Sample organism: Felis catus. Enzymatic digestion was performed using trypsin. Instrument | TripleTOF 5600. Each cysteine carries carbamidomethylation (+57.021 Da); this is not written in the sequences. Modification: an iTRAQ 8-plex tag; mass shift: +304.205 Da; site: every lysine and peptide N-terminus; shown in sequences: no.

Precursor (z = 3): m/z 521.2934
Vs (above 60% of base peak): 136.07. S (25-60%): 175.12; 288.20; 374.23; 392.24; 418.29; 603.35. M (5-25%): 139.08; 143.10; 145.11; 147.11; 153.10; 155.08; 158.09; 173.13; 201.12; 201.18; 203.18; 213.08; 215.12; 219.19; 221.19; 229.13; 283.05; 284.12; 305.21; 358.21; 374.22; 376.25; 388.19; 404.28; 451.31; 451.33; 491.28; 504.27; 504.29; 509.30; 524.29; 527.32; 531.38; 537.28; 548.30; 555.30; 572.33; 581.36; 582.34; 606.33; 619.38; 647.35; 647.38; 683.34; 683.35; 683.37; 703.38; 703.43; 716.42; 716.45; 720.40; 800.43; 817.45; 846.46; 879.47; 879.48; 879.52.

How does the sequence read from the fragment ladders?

In neutral form, the 3+ precursor at m/z 521.2934 has a mass of 1560.858 Da.

y-ion ladder, read starting at the C-terminus, from H2O plus a proton (19.018):
y1 175.12: +156.10 = R
y2 288.20: +113.08 = L/I
y4 504.27: +216.07 = a gap, perhaps D + T, or E + S
y5 603.35: +99.08 = V
y6 716.42: +113.07 = L/I
y7 879.48: +163.06 = Y
MH+ exceeds the last y ion by 682.39, corresponding to a gap that this step does not resolve

b ions, from the N-terminus, starting at a proton (1.007):
b1 392.24: +391.23 = S with the terminal +304.21
b2 555.30: +163.06 = Y
b3 683.37: +128.07 = Q

Reading, N- to C-terminus: SYQYLV[216.07 Da]LR (unresolved stretches are given as masses). Any L could be I.

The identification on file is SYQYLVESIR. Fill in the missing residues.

ES weighs 216.075, for the gap of 216.07.
Whole peptide: calculated 1560.845 Da, measured 1560.858.

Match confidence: 0.90
Fragment ions:
136.07: imm(Y)
158.09: y1-NH3
175.12: y1
288.20: y2
358.21: y3-NH3
392.24: b1
504.27: y4
527.32: a2
555.30: b2
603.35: y5
683.37: b3
716.42: y6
879.48: y7